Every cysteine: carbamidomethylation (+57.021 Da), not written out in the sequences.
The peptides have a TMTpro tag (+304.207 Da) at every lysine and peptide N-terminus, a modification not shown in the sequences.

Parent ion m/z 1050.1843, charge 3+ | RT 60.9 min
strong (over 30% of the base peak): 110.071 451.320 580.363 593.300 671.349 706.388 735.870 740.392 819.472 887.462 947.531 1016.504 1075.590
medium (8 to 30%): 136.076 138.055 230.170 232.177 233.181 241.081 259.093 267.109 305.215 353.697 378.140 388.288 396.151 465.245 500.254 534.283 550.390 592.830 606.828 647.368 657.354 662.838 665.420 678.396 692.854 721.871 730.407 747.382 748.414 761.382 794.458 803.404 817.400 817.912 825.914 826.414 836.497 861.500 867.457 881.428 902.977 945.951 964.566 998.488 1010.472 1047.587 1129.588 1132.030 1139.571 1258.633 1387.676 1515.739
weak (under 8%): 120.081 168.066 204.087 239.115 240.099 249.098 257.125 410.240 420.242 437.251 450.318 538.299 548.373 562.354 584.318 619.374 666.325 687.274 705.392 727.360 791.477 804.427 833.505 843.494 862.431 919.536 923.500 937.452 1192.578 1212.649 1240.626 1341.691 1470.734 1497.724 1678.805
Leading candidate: CQLLQQHEEYQEELEFCEK (prob. 99%)
Elemental formula: C124[13C]14H212N30[15N]4O45S2; Calculated monoisotopic mass: 3147.5138 Da; Mass error: +5.5 ppm
Matched peaks: immonium H = 110.071, immonium F = 120.081, immonium Y = 136.076, int(HE-CO) = 239.115, int(EE-H2O) = 241.081, int(HE-H2O) = 249.098, int(QQ) = 257.125, int(EE) = 259.093, int(HE) = 267.109, whole tag = 305.215, int(HEE-H2O) = 378.140, int(HEE) = 396.151, a1+ = 437.251, y1+ = 451.320, b1+ = 465.245, y2-H2O+ = 562.354, y2+ = 580.363, b2+ = 593.300, b7++ = 606.828, b8-NH3++ = 662.838, b8++ = 671.349, a3+ = 678.396, b3+ = 706.388, b9-NH3++ = 727.360, b9++ = 735.870, y3+ = 740.392, a4+ = 791.477, b10++ = 817.400, b4+ = 819.472, b11++ = 881.428, y4+ = 887.462, a5+ = 919.536, b12++ = 945.951, b5+ = 947.531, y5-H2O+ = 998.488, b13++ = 1010.472, y5+ = 1016.504, a6+ = 1047.587, b6+ = 1075.590, y6+ = 1129.588, b7+ = 1212.649, y7-H2O+ = 1240.626, y7+ = 1258.633, b8+ = 1341.691, y8+ = 1387.676, b9+ = 1470.734, y9-H2O+ = 1497.724, y9+ = 1515.739, y10+ = 1678.805

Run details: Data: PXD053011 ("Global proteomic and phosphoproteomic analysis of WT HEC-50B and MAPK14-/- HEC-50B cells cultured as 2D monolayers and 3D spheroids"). Taxon: Homo sapiens. The digest was prepared with trypsin. Fragmentation by HCD; spectra measured on Orbitrap Exploris 480.